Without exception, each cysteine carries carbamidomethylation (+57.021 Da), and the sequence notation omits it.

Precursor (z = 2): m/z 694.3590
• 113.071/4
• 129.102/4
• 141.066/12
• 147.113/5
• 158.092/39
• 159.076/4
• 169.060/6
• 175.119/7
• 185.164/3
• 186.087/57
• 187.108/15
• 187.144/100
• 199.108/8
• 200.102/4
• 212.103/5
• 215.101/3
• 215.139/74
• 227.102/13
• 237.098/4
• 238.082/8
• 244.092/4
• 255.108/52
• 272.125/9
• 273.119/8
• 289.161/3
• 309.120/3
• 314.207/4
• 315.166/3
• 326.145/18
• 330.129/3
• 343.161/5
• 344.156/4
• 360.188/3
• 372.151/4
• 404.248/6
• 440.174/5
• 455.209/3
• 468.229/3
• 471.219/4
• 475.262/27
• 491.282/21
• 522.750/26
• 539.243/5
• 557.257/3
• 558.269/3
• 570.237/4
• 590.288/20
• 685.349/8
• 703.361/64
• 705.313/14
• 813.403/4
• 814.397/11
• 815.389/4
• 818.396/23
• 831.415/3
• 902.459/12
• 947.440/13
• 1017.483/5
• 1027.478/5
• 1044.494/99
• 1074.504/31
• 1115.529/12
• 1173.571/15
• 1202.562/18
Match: TLVGDAQPDSGTVK
Est. probability: 99%
Modified residues: none
Monoisotopic mass: 1386.6991 Da
Intensity explained: 40%
Measured neutral mass: 1386.703 Da
Assigned peaks:
• 113.071/4 n/a
• 129.102/4 y1-H2O
• 141.066/12 n/a
• 147.113/5 y1
• 158.092/39 n/a
• 159.076/4 n/a
• 169.060/6 n/a
• 175.119/7 n/a
• 185.164/3 n/a
• 186.087/57 n/a
• 187.108/15 n/a
• 187.144/100 a2
• 199.108/8 n/a
• 200.102/4 n/a
• 212.103/5 n/a
• 215.101/3 n/a
• 215.139/74 b2
• 227.102/13 n/a
• 237.098/4 n/a
• 238.082/8 n/a
• 244.092/4 internal GDA
• 255.108/52 n/a
• 272.125/9 internal VGD
• 273.119/8 n/a
• 289.161/3 n/a
• 309.120/3 n/a
• 314.207/4 b3
• 315.166/3 n/a
• 326.145/18 n/a
• 330.129/3 n/a
• 343.161/5 internal VGDA
• 344.156/4 n/a
• 360.188/3 n/a
• 372.151/4 internal GDAQ
• 404.248/6 y4
• 440.174/5 n/a
• 455.209/3 n/a
• 468.229/3 n/a
• 471.219/4 n/a
• 475.262/27 n/a
• 491.282/21 y5
• 522.750/26 n/a
• 539.243/5 n/a
• 557.257/3 internal PDSGTV
• 558.269/3 n/a
• 570.237/4 n/a
• 590.288/20 n/a
• 685.349/8 b7
• 703.361/64 y7
• 705.313/14 n/a
• 813.403/4 y8-H2O
• 814.397/11 y8-NH3
• 815.389/4 n/a
• 818.396/23 n/a
• 831.415/3 y8
• 902.459/12 y9
• 947.440/13 n/a
• 1017.483/5 y10
• 1027.478/5 n/a
• 1044.494/99 n/a
• 1074.504/31 y11
• 1115.529/12 n/a
• 1173.571/15 y12
• 1202.562/18 n/a

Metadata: enzyme=trypsin. How were the spectra acquired? On Q Exactive, using HCD.